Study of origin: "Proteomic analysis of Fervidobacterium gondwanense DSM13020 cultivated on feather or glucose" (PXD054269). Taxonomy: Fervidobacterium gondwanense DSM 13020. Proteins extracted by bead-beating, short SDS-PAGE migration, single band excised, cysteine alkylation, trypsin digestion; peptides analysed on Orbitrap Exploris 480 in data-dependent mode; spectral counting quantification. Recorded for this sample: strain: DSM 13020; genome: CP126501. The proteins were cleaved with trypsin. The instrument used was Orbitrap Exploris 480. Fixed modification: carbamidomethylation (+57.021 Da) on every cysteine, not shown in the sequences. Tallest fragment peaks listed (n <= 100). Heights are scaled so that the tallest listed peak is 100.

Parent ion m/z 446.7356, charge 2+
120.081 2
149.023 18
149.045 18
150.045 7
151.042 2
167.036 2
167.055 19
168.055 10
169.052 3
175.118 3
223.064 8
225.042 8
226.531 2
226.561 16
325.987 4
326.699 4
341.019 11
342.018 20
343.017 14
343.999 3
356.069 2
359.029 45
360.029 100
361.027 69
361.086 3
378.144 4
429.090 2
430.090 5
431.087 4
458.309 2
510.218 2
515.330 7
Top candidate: (pyro)-QEHGGIIR (good)
Molecular formula: C38H61N13O12
Matched intensity: 5%
Cleavages seen: 4 of 7
Protein: Acetyl-CoA carboxylase, carboxyltransferase component (SAMN02745226_01137, A0A1M7SQI1)
Location: 368-375
Species: Fervidobacterium gondwanense
Precursor neutral mass: 891.457 Da
Peak labels: 515.330 y5; 378.144 b3; 326.699 y6++; 175.118 y1; 458.309 y4